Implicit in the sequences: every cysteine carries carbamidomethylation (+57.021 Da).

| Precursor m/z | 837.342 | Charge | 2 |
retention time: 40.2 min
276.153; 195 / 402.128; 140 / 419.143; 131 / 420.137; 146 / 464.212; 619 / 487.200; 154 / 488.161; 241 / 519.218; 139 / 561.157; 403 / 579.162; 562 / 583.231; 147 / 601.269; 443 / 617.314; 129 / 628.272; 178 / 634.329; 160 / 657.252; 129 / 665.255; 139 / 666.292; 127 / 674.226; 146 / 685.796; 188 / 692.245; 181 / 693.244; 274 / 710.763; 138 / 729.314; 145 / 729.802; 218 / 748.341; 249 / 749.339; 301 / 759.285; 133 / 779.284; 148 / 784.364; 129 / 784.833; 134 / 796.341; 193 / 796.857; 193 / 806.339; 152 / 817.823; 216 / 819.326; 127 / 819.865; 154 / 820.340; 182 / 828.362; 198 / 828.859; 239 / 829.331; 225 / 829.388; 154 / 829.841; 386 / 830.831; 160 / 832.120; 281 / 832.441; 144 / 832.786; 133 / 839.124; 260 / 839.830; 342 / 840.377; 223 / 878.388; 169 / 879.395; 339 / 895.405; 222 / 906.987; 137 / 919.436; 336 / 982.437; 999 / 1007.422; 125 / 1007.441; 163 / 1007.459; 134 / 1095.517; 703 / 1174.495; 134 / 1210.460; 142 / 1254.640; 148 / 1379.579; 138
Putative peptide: N(+0.98)TSDCISFFHGMEK
How sure: 99%
Mods: deamidation on N1
Formula: C71H104N18O25S2
Explained intensity: 40%
Bond coverage: 10 of 13
Observed mass: 1672.669 Da
Stretches of unproven order: N1-T2, G11-M12, E13-K14
Peaks accounted for: 276.153 y2, 464.212 y4, 601.269 y5, 748.341 y6, 895.405 y7, 982.437 y8, 1095.517 y9, 628.272 y10²⁺, 685.796 y11²⁺, 729.314 y12²⁺, 419.143 b4, 579.162 b5, 692.245 b6, 779.284 b7, 1210.460 b10, 878.388 y7-NH3, 561.157 b5-H2O, 674.226 b6-H2O

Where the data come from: The sample: organism: Macaca fascicularis; material: sperm. Digestion was done with trypsin. The instrument was timsTOF Pro.